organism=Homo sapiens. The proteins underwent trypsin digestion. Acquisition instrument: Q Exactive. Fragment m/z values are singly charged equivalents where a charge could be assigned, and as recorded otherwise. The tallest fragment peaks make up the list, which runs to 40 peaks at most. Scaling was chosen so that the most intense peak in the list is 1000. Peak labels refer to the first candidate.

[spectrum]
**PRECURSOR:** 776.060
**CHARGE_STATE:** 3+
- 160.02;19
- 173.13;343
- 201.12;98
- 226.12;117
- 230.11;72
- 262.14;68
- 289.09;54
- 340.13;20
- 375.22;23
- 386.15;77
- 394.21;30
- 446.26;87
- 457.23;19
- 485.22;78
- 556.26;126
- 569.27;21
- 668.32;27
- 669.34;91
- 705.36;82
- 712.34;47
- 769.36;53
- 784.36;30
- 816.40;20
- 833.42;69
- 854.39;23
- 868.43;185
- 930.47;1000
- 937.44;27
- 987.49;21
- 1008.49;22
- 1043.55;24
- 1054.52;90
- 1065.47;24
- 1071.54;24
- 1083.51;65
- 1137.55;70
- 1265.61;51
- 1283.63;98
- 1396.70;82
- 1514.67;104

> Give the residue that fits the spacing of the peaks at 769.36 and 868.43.
Delta = 99.07; match: valine (V) (residue mass 99.07).

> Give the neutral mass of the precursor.
A neutral mass of 2325.158 Da follows from (m/z − 1.00728) × 3.

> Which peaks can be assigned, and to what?
173.13  a2
201.12  b2
226.12  internal PQ
230.11  internal TQ
262.14  y2
289.09  internal QC[Carbamidomethyl]
375.22  y3
386.15  internal PQC[Carbamidomethyl]
446.26  y4
457.23  y8-17^2
485.22  internal PQC[Carbamidomethyl]V
556.26  internal PQC[Carbamidomethyl]VA
669.34  internal PQC[Carbamidomethyl]VAI
705.36  y6
712.34  b6
769.36  b7
833.42  y7
868.43  b8
930.47  y8
1043.55  y9
1054.52  b9
1137.55  b10-18
1265.61  b11-18
1396.70  b12

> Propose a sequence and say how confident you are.
1) SITC[Carbamidomethyl]IHGVWTQLPQC[Carbamidomethyl]VAIDK, firm, 99%

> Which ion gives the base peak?
That's y8 at m/z 930.47, in other words the last 8 residues (PQCVAIDK), charge 1+.